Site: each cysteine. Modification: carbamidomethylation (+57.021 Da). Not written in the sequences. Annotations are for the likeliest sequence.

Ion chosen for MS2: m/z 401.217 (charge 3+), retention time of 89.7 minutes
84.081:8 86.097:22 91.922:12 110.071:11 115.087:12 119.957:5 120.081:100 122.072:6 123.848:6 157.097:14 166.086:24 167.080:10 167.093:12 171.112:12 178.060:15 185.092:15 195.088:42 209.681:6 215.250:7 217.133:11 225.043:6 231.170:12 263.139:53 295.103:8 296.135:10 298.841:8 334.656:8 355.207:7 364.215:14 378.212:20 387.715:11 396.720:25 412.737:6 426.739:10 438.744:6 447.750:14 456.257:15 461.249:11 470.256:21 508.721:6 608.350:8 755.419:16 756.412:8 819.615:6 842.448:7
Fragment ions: 120.08 = Imm-F; 263.14 = y(2); 195.09 = b(2); 166.09 = y(1); 86.10 = Imm-L/I; 470.26 = b(9)²⁺; 378.21 = b(7)²⁺; 755.42 = b(7); 185.09 = int PS; 157.10 = int PS-CO; 167.09 = a(2); 110.07 = Imm-H; 461.25 = b(9)-H2O²⁺; 296.14 = b(3); 167.08 = int PS-H2O; 426.74 = b(8)²⁺; 84.08 = Imm-K-NH3; 608.35 = b(6)
Suggested sequence: GHTKLAFPSPF
Estimated confidence: 99%
Not ruled out: -
Calculated mass: 1200.6291 Da
Cleavage: one end was not made by the enzyme
Stretches of unproven order: G1-H2, K4-A6

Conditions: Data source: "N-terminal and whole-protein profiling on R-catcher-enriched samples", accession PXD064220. Sampled organism(s): Homo sapiens. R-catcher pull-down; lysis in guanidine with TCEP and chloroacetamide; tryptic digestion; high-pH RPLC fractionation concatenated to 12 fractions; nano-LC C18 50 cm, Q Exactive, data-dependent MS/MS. Recorded for this sample: material: cell line lysate, R-catcher-enriched proteins; treatment: R-catcher pull-down (N-terminal arginylation binder); extract: whole-protein tryptic digest, high-pH RPLC fractionated; fraction: high-pH fraction 12. The peptides come from proteins digested with trypsin. Mass spectrometer Q Exactive, fragmentation HCD.